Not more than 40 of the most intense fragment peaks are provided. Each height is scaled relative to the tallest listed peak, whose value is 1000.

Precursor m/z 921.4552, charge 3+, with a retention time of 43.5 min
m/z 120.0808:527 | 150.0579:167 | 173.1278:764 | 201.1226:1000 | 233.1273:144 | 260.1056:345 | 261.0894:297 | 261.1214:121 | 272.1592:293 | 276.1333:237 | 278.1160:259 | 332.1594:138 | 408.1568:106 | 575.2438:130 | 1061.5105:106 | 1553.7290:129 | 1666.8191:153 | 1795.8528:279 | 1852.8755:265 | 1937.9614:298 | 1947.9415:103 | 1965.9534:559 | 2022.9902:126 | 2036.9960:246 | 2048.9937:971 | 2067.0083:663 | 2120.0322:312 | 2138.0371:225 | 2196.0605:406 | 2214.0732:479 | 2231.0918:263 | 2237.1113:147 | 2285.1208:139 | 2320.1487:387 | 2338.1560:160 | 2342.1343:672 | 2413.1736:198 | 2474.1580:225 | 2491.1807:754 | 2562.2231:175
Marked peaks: [(150.06, "y1 +M"), (278.12, "y2 +Q"), (2491.18, "y21"), (2562.22, "y22 +A"), (201.12, "b2 +SL"), (272.16, "b3 +A"), (1937.96, "b17"), (2067.01, "b18 +E"), (2237.11, "b20 +GL"), (2338.16, "b21 +T"), (260.11, "y2-H2O"), (261.09, "y2-NH3"), (408.16, "y3-NH3"), (2474.16, "y21-NH3"), (2048.99, "b18-H2O"), (2320.15, "b21-H2O"), (173.13, "a2"), (233.13, "int. PY-CO"), (261.12, "int. PY"), (276.13, "int. FQ"), (332.16, "int. APY"), (575.24, "int. PYAQD"), (120.08, "imm. F")]
Match: SLAPYAQDTQEKLNHQLEGLTFQM (0.90)
Formula: C121H188N32O40S
Monoisotopic mass: 2761.3381 Da
Precursor error: +2.0 ppm
Share of listed intensity explained: 64%
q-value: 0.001
Organism: Homo sapiens

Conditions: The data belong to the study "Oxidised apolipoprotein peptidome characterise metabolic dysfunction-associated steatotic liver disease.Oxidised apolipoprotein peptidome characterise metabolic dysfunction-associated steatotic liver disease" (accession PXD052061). Biological source: Homo sapiens. Sample conditions: material: serum. The peptides went into the measurement without being digested by a protease. Instrument for these spectra: Q Exactive.